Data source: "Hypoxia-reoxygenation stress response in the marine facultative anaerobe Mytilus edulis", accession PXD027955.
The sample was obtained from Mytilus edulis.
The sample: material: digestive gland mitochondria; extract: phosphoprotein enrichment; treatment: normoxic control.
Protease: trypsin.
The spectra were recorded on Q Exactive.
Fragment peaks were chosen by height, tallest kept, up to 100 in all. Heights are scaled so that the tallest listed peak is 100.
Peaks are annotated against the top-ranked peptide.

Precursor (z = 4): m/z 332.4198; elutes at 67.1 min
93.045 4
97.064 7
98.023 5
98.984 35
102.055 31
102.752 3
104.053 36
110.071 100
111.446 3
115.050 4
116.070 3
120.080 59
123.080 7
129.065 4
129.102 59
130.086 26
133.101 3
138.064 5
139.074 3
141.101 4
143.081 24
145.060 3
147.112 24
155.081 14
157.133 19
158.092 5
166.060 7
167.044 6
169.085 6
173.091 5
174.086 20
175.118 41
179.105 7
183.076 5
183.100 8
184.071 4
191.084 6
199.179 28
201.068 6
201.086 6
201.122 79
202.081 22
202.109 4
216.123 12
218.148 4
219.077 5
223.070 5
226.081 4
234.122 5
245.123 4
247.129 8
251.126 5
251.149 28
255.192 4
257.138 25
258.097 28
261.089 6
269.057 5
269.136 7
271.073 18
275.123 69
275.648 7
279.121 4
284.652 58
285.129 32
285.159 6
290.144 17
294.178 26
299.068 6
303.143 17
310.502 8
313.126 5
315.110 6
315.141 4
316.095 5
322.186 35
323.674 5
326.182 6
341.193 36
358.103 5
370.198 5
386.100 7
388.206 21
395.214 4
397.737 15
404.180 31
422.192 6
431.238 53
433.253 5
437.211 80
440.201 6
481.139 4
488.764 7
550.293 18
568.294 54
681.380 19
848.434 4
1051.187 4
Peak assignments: imm(H) (110.071), y1-18 (129.102), imm(F) (120.080), y4(2+) (284.652), y4 (568.294), y3 (431.238), y5(2+) (341.193), imm(M) (104.053), imm(E) (102.055), y1-17 (130.086), y2 (294.178), y1 (147.112), b2 (202.081), int IHH (388.206), a2 (174.086), y5 (681.380), y6(2+) (397.737), y3(2+) (216.123), y8-18(2+) (488.764), b3-18 (315.110), b8-17(2+) (440.201), int HHF (422.192), b3-17 (316.095), y7(2+) (433.253), b2-18 (184.071)
Sequence: NSMEALIHHFK (99%)
Molecular formula: C59H91N17O16S; Calculated monoisotopic mass: 1325.6550 Da; Matched intensity: 44%; Backbone bonds with an ion: 8 of 10; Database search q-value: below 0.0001; Neutral mass: 1325.650 Da; Residues the ladder does not order: N1-S2, M3-E4